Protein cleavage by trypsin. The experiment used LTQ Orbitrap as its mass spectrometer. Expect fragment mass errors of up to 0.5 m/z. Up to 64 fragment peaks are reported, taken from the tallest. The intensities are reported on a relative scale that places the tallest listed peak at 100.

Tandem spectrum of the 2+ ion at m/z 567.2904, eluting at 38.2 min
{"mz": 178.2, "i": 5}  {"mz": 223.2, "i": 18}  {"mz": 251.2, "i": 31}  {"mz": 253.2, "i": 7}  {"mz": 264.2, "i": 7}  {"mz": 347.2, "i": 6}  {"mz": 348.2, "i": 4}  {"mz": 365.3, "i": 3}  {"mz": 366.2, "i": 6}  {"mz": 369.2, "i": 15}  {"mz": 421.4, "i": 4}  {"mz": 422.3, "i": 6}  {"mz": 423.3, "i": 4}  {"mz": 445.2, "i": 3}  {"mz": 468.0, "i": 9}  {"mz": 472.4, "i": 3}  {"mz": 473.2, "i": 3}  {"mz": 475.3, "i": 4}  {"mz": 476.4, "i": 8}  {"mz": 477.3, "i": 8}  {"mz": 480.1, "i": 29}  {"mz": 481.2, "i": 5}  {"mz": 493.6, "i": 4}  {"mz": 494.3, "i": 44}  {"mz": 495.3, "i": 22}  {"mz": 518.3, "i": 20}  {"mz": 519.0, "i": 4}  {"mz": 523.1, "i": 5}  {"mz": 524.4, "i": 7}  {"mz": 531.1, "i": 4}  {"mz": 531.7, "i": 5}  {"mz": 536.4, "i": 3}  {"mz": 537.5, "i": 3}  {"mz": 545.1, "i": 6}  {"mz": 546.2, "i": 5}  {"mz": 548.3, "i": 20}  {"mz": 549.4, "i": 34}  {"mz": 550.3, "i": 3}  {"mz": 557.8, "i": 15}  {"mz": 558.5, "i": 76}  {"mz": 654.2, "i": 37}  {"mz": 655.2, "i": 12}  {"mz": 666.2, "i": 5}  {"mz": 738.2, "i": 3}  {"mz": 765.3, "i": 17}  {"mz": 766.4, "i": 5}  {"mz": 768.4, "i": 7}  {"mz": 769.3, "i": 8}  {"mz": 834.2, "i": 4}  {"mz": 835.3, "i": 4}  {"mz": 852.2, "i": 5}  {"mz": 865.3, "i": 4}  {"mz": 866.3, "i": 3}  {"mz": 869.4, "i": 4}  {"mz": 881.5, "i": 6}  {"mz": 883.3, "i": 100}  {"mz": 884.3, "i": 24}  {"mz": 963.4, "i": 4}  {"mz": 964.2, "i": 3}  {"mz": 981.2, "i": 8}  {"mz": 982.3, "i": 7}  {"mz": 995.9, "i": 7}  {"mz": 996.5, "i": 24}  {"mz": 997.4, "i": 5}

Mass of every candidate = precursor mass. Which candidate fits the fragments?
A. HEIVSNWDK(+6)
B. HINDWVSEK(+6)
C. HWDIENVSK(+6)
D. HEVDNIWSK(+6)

B, that is, HINDWVSEK(+6).

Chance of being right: 0.99
Peak annotations:
883.3  y7
558.5  parent-H2O^2
654.2  y5
251.2  b2
480.1  b4
996.5  y8
884.3  y7 M+1
223.2  a2
765.3  b6
369.2  y3
655.2  y5 M+1
468.0  y4
769.3  y6
981.2  b8
666.2  b5
852.2  b7
997.4  y8 M+1
766.4  b6 M+1
481.2  b4 M+1
835.3  b7-NH3
834.2  b7-H2O
865.3  y7-H2O
963.4  b8-H2O